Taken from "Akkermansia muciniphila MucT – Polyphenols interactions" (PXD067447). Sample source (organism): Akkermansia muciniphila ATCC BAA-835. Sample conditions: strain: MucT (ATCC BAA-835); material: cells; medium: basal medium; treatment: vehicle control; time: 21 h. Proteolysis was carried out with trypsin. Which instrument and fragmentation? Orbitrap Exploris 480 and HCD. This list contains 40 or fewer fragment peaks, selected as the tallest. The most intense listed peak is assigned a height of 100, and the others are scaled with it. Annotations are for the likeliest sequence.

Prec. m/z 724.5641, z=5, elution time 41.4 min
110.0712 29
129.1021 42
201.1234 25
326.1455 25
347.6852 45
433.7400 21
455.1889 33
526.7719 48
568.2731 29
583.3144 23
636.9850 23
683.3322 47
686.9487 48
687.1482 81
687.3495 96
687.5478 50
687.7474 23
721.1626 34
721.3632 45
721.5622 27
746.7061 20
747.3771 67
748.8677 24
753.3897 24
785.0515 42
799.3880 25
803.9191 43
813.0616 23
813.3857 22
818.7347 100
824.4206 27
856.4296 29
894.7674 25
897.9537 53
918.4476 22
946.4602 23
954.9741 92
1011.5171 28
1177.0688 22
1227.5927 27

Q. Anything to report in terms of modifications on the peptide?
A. The answer is no.

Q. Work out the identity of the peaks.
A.
  110.07 imm. H
  326.15 b3
  347.69 y5++
  433.74 b8++
  455.19 b4
  526.77 b10++
  568.27 b5
  583.31 b11++
  636.99 y15+++
  683.33 y10++
  686.95 y29^5
  687.15 y29^5 M+1
  687.35 y29^5 M+2
  687.55 y29^5 M+3
  721.16 precursor-NH3^5
  721.36 precursor-NH3^5 M+1
  721.56 precursor-NH3^5 M+2
  746.71 y18+++
  747.38 y11++
  748.87 b14++
  753.39 b7
  785.05 y19+++
  799.39 b15++
  803.92 y12++
  818.73 y20+++
  856.43 y21+++
  894.77 y22+++
  897.95 y14++
  918.45 y23+++
  946.46 y15-NH3++
  954.97 y15++
  1011.52 y16++
  1177.07 y19++
  1227.59 y20++

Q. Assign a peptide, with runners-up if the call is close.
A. TSHEIGKIADITDDTLNGMIKQEWLDSFRER
Chance of being right: 99%
Other contenders: none in contention